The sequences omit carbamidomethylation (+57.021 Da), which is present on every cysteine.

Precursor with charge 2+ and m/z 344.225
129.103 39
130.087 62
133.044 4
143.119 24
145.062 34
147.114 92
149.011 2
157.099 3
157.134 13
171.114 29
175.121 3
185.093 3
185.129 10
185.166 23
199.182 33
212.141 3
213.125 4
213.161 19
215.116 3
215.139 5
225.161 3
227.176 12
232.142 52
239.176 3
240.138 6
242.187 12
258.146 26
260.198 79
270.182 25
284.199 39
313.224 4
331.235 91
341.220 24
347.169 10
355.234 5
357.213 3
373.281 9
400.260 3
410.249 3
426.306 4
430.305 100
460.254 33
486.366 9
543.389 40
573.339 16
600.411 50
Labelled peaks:
y1: 147.114
y2: 260.198
y3: 331.235
y4: 430.305
y5: 543.389
y6: 600.411
b2: 145.062
b3: 258.146
b4: 357.213
y1-H2O: 129.103
y1-NH3: 130.087
y2-H2O: 242.187
y3-H2O: 313.224
b3-H2O: 240.138
internal GL-CO: 143.119
internal AL-CO: 157.134
internal GL: 171.114
internal AL: 185.129
internal LV-CO: 185.166
internal LV: 213.161
internal GLV: 270.182
internal LVA: 284.199
internal GLVA: 341.220
Ranked matches:
#1 SGLVALK [firm]
Mods: none
Formula: C31H58N8O9
Monoisotopic mass: 686.4327 Da
Intensity explained: 79%
Backbone bonds with an ion: 6 of 6
Observed mass: 686.435 Da
Stretches of unproven order: none

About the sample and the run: Source organism: Arabidopsis thaliana. Sample conditions: strain: Col-0; genotype: wild type; material: seedlings (cotyledons); treatment: lincomycin; time: 6 days after sowing; extract: soluble protein fraction. The enzyme used for digestion was trypsin. For these measurements the instrument was Q Exactive.